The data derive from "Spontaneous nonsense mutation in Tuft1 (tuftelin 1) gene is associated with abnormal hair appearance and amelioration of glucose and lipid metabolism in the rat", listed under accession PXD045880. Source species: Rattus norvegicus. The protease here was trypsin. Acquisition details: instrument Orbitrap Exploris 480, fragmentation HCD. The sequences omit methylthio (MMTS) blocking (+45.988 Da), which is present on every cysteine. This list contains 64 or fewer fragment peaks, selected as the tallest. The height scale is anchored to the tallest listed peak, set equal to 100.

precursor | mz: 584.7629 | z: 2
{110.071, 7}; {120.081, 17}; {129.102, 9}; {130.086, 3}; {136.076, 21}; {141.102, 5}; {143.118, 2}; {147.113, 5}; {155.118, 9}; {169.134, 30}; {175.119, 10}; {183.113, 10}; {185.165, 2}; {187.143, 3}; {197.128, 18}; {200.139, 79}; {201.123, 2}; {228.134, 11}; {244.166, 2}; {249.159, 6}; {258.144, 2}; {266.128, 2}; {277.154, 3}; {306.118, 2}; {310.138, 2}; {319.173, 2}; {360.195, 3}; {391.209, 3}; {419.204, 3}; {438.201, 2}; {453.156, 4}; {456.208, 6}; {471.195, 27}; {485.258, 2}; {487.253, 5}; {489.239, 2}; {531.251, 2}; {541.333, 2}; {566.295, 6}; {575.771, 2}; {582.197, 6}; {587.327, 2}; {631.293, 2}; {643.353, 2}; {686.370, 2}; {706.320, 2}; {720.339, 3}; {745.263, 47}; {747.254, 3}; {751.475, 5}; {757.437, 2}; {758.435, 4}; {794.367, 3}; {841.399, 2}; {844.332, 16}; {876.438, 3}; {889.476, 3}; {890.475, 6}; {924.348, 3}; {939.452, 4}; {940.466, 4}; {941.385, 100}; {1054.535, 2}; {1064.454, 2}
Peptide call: NIPVYECER
ID confidence: 0.99
Other candidates: none found
Modifications: only the fixed ones; Elemental formula: C49H77N13O16S2; Precursor mass error: +5.1 ppm; Bond coverage: 6 of 8; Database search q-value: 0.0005; Protein: Interferon-inducible double-stranded RNA-dependent protein kinase activator A (Prkra, Q4V8C7); Order not fixed by the main ion series: N1-I2, C7-E8
Assignments: [(136.076, "imm Y"), (169.134, "internal PV-CO"), (175.119, "y1"), (197.128, "internal PV"), (200.139, "a2"), (228.134, "b2"), (453.156, "y3"), (471.195, "y7++"), (582.197, "y4"), (745.263, "y5"), (844.332, "y6"), (941.385, "y7")]